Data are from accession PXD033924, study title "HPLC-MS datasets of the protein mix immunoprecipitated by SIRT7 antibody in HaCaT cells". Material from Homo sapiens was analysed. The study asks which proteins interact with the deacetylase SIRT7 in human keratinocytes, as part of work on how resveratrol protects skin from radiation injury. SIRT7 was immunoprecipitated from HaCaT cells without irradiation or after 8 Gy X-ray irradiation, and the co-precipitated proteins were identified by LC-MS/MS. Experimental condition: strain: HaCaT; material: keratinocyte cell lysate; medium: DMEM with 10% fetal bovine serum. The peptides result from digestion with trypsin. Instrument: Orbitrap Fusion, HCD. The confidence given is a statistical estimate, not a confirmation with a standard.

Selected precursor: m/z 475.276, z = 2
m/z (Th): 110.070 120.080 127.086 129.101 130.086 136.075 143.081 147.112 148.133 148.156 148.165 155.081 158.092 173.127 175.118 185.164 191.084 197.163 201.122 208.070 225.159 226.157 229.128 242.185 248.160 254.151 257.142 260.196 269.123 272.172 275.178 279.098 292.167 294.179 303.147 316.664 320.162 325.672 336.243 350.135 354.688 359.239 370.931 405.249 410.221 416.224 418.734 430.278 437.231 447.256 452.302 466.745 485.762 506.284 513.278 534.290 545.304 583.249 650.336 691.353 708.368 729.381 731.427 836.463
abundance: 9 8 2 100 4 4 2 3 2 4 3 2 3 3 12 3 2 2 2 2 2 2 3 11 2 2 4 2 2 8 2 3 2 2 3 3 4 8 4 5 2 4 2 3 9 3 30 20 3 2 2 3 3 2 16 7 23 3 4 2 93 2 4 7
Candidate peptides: {"IKYDAIAR": 0.99}
Formula: C43H72N12O12
Calculated monoisotopic mass: 948.5393 Da
Cleavages seen: 6 of 7
From protein: SNW domain-containing protein 1 (SNW1, Q13573)
Location: 96-103
Organism: Homo sapiens
Labelled peaks:
y1 175.118
y3 359.239
y4 430.278
y5 545.304
y6 708.368
y6^2 354.688
y7 836.463
y7^2 418.734
b2 242.185
b3 405.249
y1-17 158.092
y2-17 229.128
y7-17^2 410.221
b2-17 225.159
int YD 279.098
int KY 292.167
int YDA 350.135
immonium Y 136.075